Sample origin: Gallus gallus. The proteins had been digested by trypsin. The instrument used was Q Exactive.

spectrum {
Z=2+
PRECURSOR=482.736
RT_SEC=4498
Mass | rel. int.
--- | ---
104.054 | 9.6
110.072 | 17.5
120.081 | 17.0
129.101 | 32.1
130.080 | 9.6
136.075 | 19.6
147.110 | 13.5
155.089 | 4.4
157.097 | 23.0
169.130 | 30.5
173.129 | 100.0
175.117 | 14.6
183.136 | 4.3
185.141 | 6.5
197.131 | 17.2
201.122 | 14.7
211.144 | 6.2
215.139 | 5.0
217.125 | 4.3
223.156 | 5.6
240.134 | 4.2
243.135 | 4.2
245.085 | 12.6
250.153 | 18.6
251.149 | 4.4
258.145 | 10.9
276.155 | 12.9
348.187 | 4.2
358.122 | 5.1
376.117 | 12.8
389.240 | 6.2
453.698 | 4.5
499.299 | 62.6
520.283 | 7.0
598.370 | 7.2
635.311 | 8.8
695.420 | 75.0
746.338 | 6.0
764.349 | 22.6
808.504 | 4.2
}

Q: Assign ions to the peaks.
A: 104.054 = M immonium | 129.101 = y1-H2O | 147.110 = y1 | 173.129 = a2 | 201.122 = b2 | 258.145 = y2-H2O | 276.155 = y2 | 376.117 = internal EDM | 389.240 = y3 | 520.283 = y4 | 635.311 = y5 | 746.338 = y6-H2O | 764.349 = y6

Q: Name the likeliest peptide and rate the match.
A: SLEDMIEK, 0.98